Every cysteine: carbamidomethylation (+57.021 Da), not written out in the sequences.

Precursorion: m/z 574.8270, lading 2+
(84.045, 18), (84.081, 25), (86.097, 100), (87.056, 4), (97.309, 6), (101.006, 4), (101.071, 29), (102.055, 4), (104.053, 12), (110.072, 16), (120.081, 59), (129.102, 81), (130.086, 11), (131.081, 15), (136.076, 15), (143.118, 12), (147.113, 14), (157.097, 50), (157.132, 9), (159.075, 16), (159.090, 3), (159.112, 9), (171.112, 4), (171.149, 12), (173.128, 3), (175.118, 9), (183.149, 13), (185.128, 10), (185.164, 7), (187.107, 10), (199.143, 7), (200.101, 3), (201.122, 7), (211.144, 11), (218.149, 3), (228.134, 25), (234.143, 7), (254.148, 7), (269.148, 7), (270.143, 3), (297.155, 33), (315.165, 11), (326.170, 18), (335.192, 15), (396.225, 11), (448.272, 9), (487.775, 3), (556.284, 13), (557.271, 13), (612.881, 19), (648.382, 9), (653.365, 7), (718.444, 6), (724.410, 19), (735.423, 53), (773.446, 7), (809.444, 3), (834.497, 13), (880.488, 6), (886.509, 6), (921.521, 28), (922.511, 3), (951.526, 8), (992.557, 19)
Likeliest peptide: [+43.0058]-LASVSTVLTSK
Confidence: 99%
Elemental formula: C49H89N13O18
Backbone bonds with an ion: 9 of 10
Protein's organism: Homo sapiens
Stretches of unproven order: T6-V7
Peak labels: 84.081 is Imm-K-NH3, 86.097 is Imm-L/I, 129.102 is a(1), 130.086 is y(1)-NH3, 131.081 is int. AS-CO, 147.113 is y(1), 157.097 is b(1), 159.075 is int. AS, 159.112 is int. SV-CO, 173.128 is int. TV-CO, 187.107 is int. SV, 201.122 is int. TV, 228.134 is b(2), 234.143 is y(2), 297.155 is b(3)-H2O, 315.165 is b(3), 335.192 is y(3), 396.225 is b(4)-H2O, 448.272 is y(4), 487.775 is y(10)-H2O^2, 648.382 is y(6), 735.423 is y(7), 834.497 is y(8), 921.521 is y(9), 992.557 is y(10)

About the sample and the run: Sample species: Homo sapiens. Sample details: material: lung tissue; clinical group: adjacent non-malignant lung tissue; method: nanoLC-MS/MS, Q Exactive Plus, data-dependent, label-free. Peptides were fragmented with HCD.